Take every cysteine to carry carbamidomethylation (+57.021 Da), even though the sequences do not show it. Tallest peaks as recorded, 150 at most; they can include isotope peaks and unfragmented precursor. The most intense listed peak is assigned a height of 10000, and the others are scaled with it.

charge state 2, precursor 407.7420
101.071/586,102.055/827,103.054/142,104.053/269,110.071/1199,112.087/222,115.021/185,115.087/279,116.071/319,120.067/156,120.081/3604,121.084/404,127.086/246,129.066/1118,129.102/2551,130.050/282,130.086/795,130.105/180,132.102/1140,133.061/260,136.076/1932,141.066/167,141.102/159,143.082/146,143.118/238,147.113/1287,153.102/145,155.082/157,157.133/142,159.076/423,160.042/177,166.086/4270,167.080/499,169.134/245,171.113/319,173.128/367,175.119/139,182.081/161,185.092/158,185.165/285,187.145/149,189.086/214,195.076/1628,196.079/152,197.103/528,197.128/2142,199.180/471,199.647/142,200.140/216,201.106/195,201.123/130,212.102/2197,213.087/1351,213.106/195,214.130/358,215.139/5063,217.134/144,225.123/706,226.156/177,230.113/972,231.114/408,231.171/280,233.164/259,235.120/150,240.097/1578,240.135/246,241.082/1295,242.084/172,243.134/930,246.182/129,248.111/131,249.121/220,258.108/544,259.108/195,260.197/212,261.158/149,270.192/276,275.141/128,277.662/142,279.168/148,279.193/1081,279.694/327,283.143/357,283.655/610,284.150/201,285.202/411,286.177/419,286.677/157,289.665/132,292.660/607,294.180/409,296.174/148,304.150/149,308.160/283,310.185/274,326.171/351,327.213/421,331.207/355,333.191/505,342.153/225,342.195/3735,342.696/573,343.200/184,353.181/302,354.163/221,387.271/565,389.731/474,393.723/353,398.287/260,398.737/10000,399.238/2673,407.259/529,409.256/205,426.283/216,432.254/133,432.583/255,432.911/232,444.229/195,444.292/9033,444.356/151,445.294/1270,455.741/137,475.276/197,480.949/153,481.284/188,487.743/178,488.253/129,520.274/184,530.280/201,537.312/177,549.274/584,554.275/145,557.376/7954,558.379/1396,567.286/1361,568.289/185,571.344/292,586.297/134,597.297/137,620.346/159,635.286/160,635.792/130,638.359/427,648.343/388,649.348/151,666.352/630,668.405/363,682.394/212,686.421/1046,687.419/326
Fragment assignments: 132.102 y1 +I, 231.171 y2 +V, 387.271 y3 +R, 444.292 y4 +G, 557.376 y5 +L, 279.193 y5^2, 686.421 y6 +E, 258.108 b2 +QE, 292.660 b5^2 +LGR, 342.195 b6^2 +V, 426.283 y4-H2O, 668.405 y6-H2O, 240.097 b2-H2O, 241.082 b2-NH3, 353.181 b3-H2O, 354.163 b3-NH3, 567.286 b5-NH3, 283.655 b5-H2O^2, 666.352 b6-NH3, 333.191 b6-H2O^2, 101.071 a1, 230.113 a2, 398.737 prec-H2O^2, 143.118 internal LG-CO, 171.113 internal LG, 214.130 internal GR, 215.139 internal EL-CO, 225.123 internal EL-H2O, 243.134 internal EL, 327.213 internal LGR, 102.055 Imm-E, 112.087 Imm-R-NH3, 242.084 b2-NH3 isotope, 259.108 b2 isotope, 279.694 y5^2 isotope, 342.696 b6^2 isotope, 343.200 b6^2 2nd isotope, 399.238 prec-H2O^2 isotope, 445.294 y4 isotope, 558.379 y5 isotope, 568.289 b5-NH3 isotope, 687.419 y6 isotope
Peptide: QELGRVI [99%]
Modified residues: none
Error: -1.7 ppm
Matched intensity: 57%
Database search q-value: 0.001
Protein: Matrin-3 (MATR3, P43243)
Location: 492-498
Precursor neutral mass: 813.469 Da
Order not fixed by the main ion series: none

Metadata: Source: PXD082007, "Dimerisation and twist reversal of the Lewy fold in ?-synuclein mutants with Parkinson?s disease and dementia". The sample comes from Homo sapiens. Digestion was done with trypsin. Ions fragmented via HCD.